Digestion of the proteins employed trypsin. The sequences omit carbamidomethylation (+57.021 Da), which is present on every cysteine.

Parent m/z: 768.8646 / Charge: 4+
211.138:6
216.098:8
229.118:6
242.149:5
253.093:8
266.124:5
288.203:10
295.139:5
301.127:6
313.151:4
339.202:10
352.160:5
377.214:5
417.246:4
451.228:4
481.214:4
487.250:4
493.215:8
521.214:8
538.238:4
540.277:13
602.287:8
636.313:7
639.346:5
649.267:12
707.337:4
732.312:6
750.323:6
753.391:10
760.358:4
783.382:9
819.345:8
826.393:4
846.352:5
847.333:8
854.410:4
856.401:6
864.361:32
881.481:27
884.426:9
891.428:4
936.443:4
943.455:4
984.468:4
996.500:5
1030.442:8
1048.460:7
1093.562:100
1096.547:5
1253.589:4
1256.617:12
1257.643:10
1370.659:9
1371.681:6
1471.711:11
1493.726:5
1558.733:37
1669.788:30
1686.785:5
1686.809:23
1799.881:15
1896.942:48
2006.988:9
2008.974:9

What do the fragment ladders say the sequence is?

The precursor sits at m/z 768.8646 with charge 4+, so the neutral mass is 3071.429 Da.

y series, C-terminal residue first, counted from water plus a proton (19.018):
y(n) 377.214: +358.196 = residues left unassigned
y(n) 540.277: +163.063 = Y
y(n) 639.346: +99.069 = V
y(n) 753.391: +114.045 = N
y(n) 881.481: +128.090 = K
y(n) 996.500: +115.019 = D
y(n) 1093.562: +97.062 = P
y(n) 1256.617: +163.055 = Y
y(n) 1370.659: +114.042 = N
y(n) 1471.711: +101.052 = T
y(n) 1558.733: +87.022 = S
y(n) 1686.809: +128.076 = Q
y(n) 1799.881: +113.072 = L/I
y(n) 1896.942: +97.061 = P
Delta mass, final y ion to intact peptide (MH+): 1175.49 = residues left unassigned

In the b series, reading runs from the N-terminus and begins at a proton (1.007):
b(n) 521.214: +520.207 = residues left unassigned
b(n) 649.267: +128.053 = Q
b(n) 750.323: +101.056 = T
b(n) 864.361: +114.038 = N
b(n) 1048.460: +184.099 = a gap, perhaps P + S

Between the cleavages of b 1048.460 and y 1896.942, by the precursor mass: 128.04 = Q

So far the sequence reads (520.207 Da)QTN(184.099 Da)QPLQSTNYPDKNVY(358.196 Da), with masses in place of the unread parts. Leu and Ile weigh the same, so both are written L.

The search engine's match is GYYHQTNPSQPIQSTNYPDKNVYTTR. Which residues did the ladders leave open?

Gap 520.207 -> GYYH (520.207)
Gap 184.099 -> PS (184.085)
Gap 358.196 -> TTR (358.196)
Its calculated mass is 3071.437 Da, and the precursor gives 3071.429.

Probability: 99%
Assigned peaks: {"216.098": "internal TN", "242.149": "internal IQ", "266.124": "internal HQ", "295.139": "internal TNP-H2O", "301.127": "internal YH", "313.151": "internal TNP", "339.202": "internal QPI", "377.214": "y(3)", "481.214": "b(8)(2+)", "493.215": "a(4)", "521.214": "b(4)", "540.277": "y(4)", "639.346": "y(5)", "649.267": "b(5)", "732.312": "b(6)-H2O", "750.323": "b(6)", "753.391": "y(6)", "846.352": "b(7)-H2O", "847.333": "b(7)-NH3", "864.361": "b(7)", "881.481": "y(7)", "891.428": "y(15)-H2O(2+)", "996.500": "y(8)", "1030.442": "b(9)-H2O", "1048.460": "b(9)", "1093.562": "y(9)", "1096.547": "y(19)-NH3(2+)", "1256.617": "y(10)", "1370.659": "y(11)", "1471.711": "y(12)", "1558.733": "y(13)", "1669.788": "y(14)-NH3", "1686.809": "y(14)", "1799.881": "y(15)", "1896.942": "y(16)", "2006.988": "y(17)-H2O"}